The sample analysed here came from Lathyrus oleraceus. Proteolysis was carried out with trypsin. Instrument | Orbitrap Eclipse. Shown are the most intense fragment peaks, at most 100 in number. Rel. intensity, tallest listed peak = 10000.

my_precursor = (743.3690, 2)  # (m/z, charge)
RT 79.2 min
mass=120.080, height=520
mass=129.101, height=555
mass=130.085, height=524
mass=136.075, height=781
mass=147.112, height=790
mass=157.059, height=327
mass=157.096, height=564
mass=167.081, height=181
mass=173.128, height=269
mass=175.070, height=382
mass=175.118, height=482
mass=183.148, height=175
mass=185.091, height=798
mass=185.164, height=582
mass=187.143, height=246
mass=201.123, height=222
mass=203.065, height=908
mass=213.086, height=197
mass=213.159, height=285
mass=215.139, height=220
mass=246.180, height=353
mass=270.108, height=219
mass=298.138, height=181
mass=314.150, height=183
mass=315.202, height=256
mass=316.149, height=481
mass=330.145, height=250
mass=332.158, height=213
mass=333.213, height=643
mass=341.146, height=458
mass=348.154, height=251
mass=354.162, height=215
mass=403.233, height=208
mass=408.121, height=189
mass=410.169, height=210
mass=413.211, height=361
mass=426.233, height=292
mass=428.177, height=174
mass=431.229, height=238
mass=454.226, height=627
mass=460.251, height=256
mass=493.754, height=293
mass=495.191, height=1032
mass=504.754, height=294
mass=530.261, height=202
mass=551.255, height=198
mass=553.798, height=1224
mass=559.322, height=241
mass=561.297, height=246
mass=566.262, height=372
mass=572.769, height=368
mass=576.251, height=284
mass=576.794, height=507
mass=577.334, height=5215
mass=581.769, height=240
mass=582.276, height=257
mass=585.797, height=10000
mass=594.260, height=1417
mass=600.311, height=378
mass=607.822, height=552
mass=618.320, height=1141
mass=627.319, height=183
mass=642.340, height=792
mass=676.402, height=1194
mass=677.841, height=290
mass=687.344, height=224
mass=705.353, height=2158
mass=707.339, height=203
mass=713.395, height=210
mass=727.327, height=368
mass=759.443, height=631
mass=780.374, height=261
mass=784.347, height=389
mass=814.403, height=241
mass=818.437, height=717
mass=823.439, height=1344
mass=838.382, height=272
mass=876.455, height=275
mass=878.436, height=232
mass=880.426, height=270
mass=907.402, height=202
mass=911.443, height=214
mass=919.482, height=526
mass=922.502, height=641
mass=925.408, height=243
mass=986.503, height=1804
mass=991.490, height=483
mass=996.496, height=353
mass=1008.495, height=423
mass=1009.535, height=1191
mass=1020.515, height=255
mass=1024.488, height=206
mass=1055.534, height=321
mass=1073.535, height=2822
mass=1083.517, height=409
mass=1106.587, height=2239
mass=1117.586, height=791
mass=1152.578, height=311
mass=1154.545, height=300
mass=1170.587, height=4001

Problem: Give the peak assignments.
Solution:
147.112,y1
246.180,y2
333.213,y3
577.334,y5
676.402,y6
823.439,y7
986.503,y8
493.754,y8²⁺
1073.535,y9
1170.587,y10
585.797,y10²⁺
642.340,y11²⁺
203.065,b2
316.149,b3
129.101,y1-H2O
130.085,y1-NH3
315.202,y3-H2O
559.322,y5-H2O
759.443,y7-CH4SO
922.502,y8-CH4SO
1009.535,y9-CH4SO
1106.587,y10-CH4SO
1152.578,y10-H2O
553.798,y10-CH4SO²⁺
576.794,y10-H2O²⁺
298.138,b3-H2O
175.070,a2
157.096,int. PS-CO
167.081,int. PS-H2O
185.091,int. PS
314.150,int. PFS-H2O
330.145,int. PSY-H2O
332.158,int. PFS
348.154,int. PSY
431.229,int. VPFS
495.191,int. PSYM[+15.9949]
594.260,int. PSYM[+15.9949]V
120.080,imm(F)
136.075,imm(Y)

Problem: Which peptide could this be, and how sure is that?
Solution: SDLPSYM[+15.9949]VPFSVK
ID confidence: 99%

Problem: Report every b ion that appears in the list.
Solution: b2 and b3.

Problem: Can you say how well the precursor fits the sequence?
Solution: The expected m/z is 743.3683, making the error +0.9 ppm.

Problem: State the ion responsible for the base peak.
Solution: The signal at m/z 585.797 corresponds to y10²⁺, namely the last 10 residues (PSYMVPFSVK), charge 2+.

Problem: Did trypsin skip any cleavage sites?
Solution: Zero.